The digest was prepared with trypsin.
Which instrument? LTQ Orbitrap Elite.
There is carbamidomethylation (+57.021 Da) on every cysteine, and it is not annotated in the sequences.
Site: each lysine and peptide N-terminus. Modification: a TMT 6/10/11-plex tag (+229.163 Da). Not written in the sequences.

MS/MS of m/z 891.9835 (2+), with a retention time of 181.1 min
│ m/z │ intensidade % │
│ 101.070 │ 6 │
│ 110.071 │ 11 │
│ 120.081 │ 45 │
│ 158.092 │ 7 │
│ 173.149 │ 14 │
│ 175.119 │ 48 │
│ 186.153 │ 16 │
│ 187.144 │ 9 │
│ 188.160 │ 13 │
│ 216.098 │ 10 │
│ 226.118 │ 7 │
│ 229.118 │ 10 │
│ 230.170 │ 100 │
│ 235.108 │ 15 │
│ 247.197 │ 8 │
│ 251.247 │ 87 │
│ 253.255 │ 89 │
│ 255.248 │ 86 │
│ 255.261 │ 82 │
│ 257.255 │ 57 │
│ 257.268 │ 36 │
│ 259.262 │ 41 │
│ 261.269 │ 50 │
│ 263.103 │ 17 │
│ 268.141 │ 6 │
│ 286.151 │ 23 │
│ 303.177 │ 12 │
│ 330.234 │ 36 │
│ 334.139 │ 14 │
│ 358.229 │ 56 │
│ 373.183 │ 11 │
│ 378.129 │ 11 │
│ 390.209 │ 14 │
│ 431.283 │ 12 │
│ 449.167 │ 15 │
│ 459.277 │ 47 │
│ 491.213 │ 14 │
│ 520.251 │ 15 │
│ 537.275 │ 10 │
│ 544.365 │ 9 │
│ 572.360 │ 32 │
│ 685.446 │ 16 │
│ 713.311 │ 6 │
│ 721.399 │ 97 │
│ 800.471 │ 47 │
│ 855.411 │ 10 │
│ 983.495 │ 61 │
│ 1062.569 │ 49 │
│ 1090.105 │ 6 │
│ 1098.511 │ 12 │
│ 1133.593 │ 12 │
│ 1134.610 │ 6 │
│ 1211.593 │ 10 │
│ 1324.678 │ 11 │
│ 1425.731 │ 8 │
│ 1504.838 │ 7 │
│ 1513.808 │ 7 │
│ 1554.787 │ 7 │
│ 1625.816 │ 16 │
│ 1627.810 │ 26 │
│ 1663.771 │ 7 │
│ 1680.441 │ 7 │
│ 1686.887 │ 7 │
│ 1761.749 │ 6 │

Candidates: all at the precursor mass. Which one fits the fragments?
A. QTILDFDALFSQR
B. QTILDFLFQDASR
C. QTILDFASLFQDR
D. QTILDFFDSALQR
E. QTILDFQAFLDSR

A

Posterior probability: 0.99
Assignments: 101.070 [imm. Q], 120.081 [imm. F], 158.092 [y1-NH3], 175.119 [y1], 216.098 [internal SQ], 229.118 [internal LD], 230.170 [tag ion], 235.108 [internal FS], 263.103 [internal DF], 286.151 [y2-NH3], 303.177 [y2], 330.234 [a1], 334.139 [internal FDA], 358.229 [b1], 373.183 [y3-NH3], 378.129 [internal DFD], 390.209 [y3], 431.283 [a2], 449.167 [internal DFDA], 459.277 [b2], 491.213 [internal LDFD], 520.251 [y4-NH3], 537.275 [y4], 544.365 [a3], 572.360 [b3], 685.446 [b4], 721.399 [y6], 800.471 [b5], 983.495 [y8], 1062.569 [b7], 1098.511 [y9], 1133.593 [b8], 1211.593 [y10], 1324.678 [y11], 1425.731 [y12]